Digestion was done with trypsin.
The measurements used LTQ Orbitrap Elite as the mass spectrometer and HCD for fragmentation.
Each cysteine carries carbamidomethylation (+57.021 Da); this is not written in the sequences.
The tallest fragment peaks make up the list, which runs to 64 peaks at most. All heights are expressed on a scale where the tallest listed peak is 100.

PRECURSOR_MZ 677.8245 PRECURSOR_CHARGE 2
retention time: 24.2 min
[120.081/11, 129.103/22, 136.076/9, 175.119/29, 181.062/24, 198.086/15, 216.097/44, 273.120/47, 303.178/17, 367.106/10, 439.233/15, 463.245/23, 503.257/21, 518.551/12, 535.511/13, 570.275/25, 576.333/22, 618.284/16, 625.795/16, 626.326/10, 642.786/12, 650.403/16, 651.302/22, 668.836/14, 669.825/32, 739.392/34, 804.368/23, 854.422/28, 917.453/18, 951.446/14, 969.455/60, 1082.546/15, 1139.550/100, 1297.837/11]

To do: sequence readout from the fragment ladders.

Neutral mass 1353.634 Da (precursor m/z 677.8245, 2+).

Start at 19.018 (water plus a proton) and follow the y series from the C-terminus:
y1 175.119: +156.101 = R
y3 463.245: +288.126 = a gap that fits C(+57.02) + K (order open)
y4 576.333: +113.088 = L/I
y5 739.392: +163.059 = Y
y6 854.422: +115.030 = D
y7 969.455: +115.033 = D
y8 1082.546: +113.091 = L/I
y9 1139.550: +57.004 = G
MH+ minus the last y ion: 215.09 = a gap that fits N + T, or Q + S (order open)

Starting from a proton (1.007), the b series reads from the N-terminus:
b2 216.097: +215.090 = a gap that fits N + T, or Q + S (order open)
b3 273.120: +57.023 = G

The steps fix [215.090 Da]GLDDYL[288.126 Da]R, where a mass stands for residues that they leave open. L = Leu or Ile.

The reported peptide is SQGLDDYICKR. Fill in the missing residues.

- SQ: calculated 215.091, observed 215.090
- C(cam)K: calculated 288.126, observed 288.126
Whole peptide: calculated 1353.635 Da, measured 1353.634.

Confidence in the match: 0.99
Fragment annotation: 136.08 = immonium Y; 175.12 = y1; 198.09 = b2-H2O; 216.10 = b2; 273.12 = b3; 463.25 = y3; 570.28 = y9 2+; 576.33 = y4; 625.80 = y10-NH3 2+; 739.39 = y5; 854.42 = y6; 951.45 = y7-H2O; 969.46 = y7; 1082.55 = y8; 1139.55 = y9